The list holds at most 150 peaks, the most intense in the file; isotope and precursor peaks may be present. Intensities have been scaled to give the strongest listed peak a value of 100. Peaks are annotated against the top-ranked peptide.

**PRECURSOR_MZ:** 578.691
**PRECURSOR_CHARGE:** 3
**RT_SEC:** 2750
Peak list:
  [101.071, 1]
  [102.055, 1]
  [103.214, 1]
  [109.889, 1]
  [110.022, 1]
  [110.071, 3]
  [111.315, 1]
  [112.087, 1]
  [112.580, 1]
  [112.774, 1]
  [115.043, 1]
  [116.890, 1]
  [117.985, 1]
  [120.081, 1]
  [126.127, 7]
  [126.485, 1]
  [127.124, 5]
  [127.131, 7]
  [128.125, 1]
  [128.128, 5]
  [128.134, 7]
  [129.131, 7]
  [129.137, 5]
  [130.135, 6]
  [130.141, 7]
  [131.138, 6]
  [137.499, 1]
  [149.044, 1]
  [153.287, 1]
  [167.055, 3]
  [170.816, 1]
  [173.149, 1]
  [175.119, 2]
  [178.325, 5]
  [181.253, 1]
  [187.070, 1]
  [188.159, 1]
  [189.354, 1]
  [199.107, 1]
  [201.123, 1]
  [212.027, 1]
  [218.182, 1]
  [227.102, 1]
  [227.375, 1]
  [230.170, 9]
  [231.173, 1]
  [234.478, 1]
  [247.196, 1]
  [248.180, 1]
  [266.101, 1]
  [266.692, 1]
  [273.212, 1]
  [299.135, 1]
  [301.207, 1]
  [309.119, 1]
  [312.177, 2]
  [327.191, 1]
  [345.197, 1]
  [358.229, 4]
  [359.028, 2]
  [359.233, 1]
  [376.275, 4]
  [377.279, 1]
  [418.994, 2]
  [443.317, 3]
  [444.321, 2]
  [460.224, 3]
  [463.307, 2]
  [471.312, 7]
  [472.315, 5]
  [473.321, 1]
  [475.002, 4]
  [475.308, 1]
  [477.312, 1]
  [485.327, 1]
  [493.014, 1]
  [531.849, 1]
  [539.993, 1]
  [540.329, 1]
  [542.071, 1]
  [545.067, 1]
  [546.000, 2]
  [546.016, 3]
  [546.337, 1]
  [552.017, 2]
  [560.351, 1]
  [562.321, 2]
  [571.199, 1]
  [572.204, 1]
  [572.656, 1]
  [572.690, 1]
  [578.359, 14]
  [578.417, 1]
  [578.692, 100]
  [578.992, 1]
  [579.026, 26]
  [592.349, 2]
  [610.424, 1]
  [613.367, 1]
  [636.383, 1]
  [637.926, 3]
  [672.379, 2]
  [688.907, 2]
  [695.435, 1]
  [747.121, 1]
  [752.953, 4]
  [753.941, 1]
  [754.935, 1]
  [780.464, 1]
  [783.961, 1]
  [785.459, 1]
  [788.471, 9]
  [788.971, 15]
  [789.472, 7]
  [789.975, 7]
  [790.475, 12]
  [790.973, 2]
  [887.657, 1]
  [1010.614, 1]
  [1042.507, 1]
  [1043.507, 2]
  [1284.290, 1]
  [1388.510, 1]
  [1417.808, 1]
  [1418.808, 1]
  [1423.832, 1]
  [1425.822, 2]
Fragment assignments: 376.275 is y1, 463.307 is y2, 592.349 is y3, 475.308 is y4^2, 531.849 is y5^2, 637.926 is y7^2, 695.435 is y8^2, 345.197 is b1, 460.224 is b2, 672.379 is b4, 785.459 is b5, 636.383 is b7^2, 572.690 is parent-18^3, 578.692 is parent^3, 102.055 is immonium E, 230.170 is intact tag, 126.127 is reporter ion, 127.124 is reporter ion, 127.131 is reporter ion, 128.125 is reporter ion, 128.128 is reporter ion, 128.134 is reporter ion, 129.131 is reporter ion, 129.137 is reporter ion, 130.135 is reporter ion, 130.141 is reporter ion, 131.138 is reporter ion, 231.173 is intact tag iso1, 377.279 is y1 iso1, 579.026 is parent^3 iso1
What it could be:
1. [TMT6plex]-DDVLLK[TMT6plex]ESK[TMT6plex] (90%)
Chemical formula: C69[13C]12H139N14[15N]3O23; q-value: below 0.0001

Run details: Sample source (organism): Mus musculus. The sample: strain: C57BL/6J; material: quadriceps muscle; extract: TiO2 phosphopeptide enrichment (acetyl-lysine flow-through); sex: female; mixed groups: young, aged, aged + Corylin, pooled reference. Digestion protease: trypsin. Spectra were acquired on Orbitrap Fusion Lumos.